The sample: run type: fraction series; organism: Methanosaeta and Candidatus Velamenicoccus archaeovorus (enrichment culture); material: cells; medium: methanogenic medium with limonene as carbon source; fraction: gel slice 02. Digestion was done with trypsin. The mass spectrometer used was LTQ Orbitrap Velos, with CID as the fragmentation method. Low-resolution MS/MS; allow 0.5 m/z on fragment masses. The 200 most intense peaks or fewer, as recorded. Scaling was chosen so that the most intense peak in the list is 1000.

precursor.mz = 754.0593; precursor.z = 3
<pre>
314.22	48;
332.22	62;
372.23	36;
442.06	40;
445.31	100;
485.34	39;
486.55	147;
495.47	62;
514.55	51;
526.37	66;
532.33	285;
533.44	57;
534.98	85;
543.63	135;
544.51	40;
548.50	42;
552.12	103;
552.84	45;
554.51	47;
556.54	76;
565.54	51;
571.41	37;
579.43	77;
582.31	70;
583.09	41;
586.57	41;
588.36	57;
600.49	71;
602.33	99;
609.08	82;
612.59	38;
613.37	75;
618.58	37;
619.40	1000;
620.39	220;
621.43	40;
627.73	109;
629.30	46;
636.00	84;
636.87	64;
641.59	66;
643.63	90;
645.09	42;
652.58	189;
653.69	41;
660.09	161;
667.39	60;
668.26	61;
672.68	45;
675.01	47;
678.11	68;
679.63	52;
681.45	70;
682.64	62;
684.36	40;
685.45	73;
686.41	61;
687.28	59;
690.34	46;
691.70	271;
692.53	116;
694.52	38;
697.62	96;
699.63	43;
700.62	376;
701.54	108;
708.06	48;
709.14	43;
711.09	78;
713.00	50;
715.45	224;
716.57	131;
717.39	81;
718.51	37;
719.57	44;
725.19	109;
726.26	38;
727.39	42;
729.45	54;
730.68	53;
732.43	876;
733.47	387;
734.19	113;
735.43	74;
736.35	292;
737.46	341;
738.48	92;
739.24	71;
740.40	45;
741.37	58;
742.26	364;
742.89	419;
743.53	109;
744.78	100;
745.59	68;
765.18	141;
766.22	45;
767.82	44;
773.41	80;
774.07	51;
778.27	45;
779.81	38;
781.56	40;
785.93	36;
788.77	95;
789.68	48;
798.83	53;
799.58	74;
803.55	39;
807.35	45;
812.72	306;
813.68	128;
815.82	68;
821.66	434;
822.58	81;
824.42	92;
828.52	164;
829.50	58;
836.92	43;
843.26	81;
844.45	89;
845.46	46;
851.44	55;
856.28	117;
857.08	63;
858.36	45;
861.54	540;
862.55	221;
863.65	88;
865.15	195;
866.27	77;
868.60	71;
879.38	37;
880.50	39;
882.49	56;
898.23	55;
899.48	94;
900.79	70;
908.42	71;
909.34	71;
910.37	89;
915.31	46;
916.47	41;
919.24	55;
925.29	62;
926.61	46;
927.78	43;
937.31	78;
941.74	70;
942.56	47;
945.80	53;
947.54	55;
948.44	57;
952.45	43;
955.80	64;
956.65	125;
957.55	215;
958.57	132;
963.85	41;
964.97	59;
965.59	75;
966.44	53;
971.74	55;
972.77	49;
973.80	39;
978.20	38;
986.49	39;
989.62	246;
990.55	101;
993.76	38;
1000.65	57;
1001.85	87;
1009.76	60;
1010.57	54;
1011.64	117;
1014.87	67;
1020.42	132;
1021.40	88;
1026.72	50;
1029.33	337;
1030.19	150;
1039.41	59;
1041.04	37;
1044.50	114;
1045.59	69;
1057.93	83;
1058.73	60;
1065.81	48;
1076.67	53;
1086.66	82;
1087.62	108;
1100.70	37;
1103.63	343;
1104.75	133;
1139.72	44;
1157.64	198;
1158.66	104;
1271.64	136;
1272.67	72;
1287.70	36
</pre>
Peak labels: [(332.22, "y3 +QGK"), (445.31, "y4 +L"), (532.33, "y5 +S"), (619.40, "y6 +S"), (732.43, "y7 +I"), (861.54, "y8 +E"), (989.62, "y9 +Q"), (1103.63, "y10 +N"), (609.08, "y11++ +L"), (652.58, "y12++ +S"), (773.41, "y14++ +LE"), (715.45, "b7"), (828.52, "b8 +L"), (957.55, "b9 +E"), (1044.50, "b10 +S"), (1157.64, "b11 +L"), (1271.64, "b12 +N"), (700.62, "b13++ +Q"), (765.18, "b14++ +E"), (821.66, "b15++ +I"), (865.15, "b16++ +S"), (1029.33, "b19++ +SLQ"), (1057.93, "b20++ +G"), (602.33, "y6-NH3"), (812.72, "b15-H2O++"), (533.44, "y5 isotope"), (620.39, "y6 isotope"), (716.57, "b7 isotope"), (733.47, "y7 isotope"), (829.50, "b8 isotope"), (862.55, "y8 isotope"), (958.57, "b9 isotope"), (990.55, "y9 isotope"), (1045.59, "b10 isotope"), (1104.75, "y10 isotope"), (1158.66, "b11 isotope"), (1272.67, "b12 isotope")]
Peptide: LKEASGELESLNQEISSLQGK
Confidence: 99%
Calculated monoisotopic mass: 2259.1594 Da; Mass error: -1.5 ppm; Matched intensity: 42%; Precursor neutral mass: 2259.156 Da